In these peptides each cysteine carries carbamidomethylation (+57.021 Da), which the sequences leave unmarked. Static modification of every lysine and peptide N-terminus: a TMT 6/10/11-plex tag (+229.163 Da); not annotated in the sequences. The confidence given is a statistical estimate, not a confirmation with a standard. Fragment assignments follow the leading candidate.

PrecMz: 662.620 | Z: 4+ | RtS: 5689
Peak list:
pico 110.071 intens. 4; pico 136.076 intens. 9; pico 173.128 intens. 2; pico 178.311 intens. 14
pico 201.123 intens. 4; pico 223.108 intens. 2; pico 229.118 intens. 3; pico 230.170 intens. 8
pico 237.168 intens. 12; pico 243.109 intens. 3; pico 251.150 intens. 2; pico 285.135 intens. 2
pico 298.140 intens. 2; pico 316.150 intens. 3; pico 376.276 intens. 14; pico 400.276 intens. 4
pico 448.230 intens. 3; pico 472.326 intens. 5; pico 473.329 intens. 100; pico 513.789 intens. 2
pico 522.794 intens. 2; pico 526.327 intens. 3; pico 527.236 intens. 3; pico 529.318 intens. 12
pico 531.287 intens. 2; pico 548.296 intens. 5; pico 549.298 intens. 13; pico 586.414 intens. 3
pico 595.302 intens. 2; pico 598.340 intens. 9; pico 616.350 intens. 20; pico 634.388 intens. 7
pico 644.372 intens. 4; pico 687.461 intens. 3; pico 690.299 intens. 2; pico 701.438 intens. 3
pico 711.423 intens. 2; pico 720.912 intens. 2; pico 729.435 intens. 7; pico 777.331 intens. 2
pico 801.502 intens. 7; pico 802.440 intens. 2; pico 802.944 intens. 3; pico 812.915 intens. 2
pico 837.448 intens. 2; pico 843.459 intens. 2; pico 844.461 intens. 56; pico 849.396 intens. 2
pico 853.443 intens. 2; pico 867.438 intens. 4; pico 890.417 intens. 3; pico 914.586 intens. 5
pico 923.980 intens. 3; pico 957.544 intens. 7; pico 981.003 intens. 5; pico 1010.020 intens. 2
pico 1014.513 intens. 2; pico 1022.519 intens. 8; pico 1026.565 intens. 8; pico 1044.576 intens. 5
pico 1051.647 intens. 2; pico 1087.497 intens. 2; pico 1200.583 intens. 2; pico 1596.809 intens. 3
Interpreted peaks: 376.276 = y_1 +K, 473.329 = y_2 +P, 237.168 = y_2 2+, 586.414 = y_3 +I, 687.461 = y_4 +T, 801.502 = y_5 +N, 914.586 = y_6 +L, 1051.647 = y_7 +H, 526.327 = y_7 2+, 720.912 = y_10 2+ +NQF, 802.440 = y_11 2+ +Y, 400.276 = b_2 +GI, 529.318 = b_3 +E, 616.350 = b_4 +S, 729.435 = b_5 +L, 844.461 = b_6 +D, 957.544 = b_7 +L, 1044.576 = b_8 +S, 1596.809 = b_12, 867.438 = b_13 2+ +H, 923.980 = b_14 2+ +L, 981.003 = b_15 2+ +N, 837.448 = y_12-NH3 2+, 598.340 = b_4-H2O, 711.423 = b_5-H2O, 1026.565 = b_8-H2O, 1022.519 = b_16-H2O 2+, 701.438 = a_5, 173.128 = internal SL-CO, 201.123 = internal SL, 229.118 = internal LD, 243.109 = internal NQ, 251.150 = internal HL, 285.135 = internal FH, 298.140 = internal SLD-H2O, 316.150 = internal SLD, 527.236 = internal NQFH, 110.071 = imm H, 136.076 = imm Y, 230.170 = tag ion, 802.944 = y_11 2+ M+1
Best candidate: GIESLDLSYNQFHLNTIPK (99%)
PTMs: only the fixed ones; Calculated monoisotopic mass: 2646.4423 Da; Order not fixed by the main ion series: G1-I2, N10-F12

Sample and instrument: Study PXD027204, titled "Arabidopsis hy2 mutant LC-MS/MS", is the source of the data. The sample comes from Arabidopsis thaliana. Recorded for this sample: strain: Col-4; material: seedlings; genotype: wild type; medium: half-strength Murashige and Skoog, 1% sucrose, agar; fraction: 5. enzyme=trypsin. Instrument: Orbitrap Fusion Lumos (fragmentation by HCD).